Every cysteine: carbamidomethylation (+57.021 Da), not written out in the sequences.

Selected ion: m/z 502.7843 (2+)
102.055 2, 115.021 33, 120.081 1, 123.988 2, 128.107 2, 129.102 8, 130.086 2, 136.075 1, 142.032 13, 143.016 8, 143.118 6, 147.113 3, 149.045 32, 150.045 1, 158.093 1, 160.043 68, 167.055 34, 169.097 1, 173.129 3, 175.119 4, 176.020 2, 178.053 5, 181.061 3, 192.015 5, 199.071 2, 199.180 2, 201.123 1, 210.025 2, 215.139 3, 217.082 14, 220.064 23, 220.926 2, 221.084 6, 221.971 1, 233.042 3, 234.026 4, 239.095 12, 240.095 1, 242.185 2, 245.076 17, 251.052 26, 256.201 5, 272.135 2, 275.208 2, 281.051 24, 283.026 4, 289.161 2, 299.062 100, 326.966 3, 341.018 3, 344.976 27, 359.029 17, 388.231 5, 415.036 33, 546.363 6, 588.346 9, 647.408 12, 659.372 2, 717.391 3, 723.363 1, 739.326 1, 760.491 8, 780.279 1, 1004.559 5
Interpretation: DELTGTLKK
Assignment confidence: 85%
Could also be: none close
Formula: C43H77N11O16
Calculated monoisotopic mass: 1003.5550 Da
Explained intensity: 12%
Bonds covered: 5 of 8
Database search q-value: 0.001
Measured neutral mass: 1003.554 Da
Peptide ends: one end was not made by the enzyme
Peak identities:
245.076 b_2
217.082 a_2
647.408 y_6
129.102 y_1-18
760.491 y_7
546.363 y_5
1004.559 parent
147.113 y_1
275.208 y_2
130.086 y_1-17
102.055 immonium E

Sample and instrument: The enzyme used for digestion was trypsin. MS/MS acquired on Orbitrap Fusion. These are deconvoluted peaks, so an ion of higher charge, the precursor included, can appear at its 1+ m/z.